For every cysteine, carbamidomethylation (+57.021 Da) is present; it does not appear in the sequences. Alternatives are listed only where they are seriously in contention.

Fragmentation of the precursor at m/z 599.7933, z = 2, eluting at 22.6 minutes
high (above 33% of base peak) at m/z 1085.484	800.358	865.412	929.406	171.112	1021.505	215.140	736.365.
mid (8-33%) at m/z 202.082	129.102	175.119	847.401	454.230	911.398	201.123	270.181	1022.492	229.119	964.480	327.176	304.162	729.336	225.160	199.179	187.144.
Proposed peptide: IGVEAQM[+15.9949]GSYK
Confidence: 99%
PTMs: oxidation on M7
Formula: C51H83N13O18S
Calculated monoisotopic mass: 1197.5700 Da
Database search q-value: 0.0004
Protein match: Laminin subunit alpha-5 (LAMA5, A0A8C0Z4K3)
Species: Canis lupus
Neutral mass: 1197.572 Da
Order not shown by the fragments: Q6-M7, G8-K11
Peak annotations:
1085.484 → y_10
800.358 → y_7
929.406 → y_8
171.112 → b_2
736.365 → y_7-64
129.102 → y_1-18
454.230 → y_4
911.398 → y_8-18
201.123 → int VE-28
270.181 → b_3
229.119 → int VE
964.480 → y_9-64
729.336 → y_6

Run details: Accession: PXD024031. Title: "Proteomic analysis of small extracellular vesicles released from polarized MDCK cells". Species: Canis lupus familiaris. Sample details: strain: MDCK; material: small extracellular vesicles (100,000 g pellet) from conditioned medium; medium: culture medium without fetal bovine serum. Protease used: trypsin. What were the spectra measured on? Q Exactive.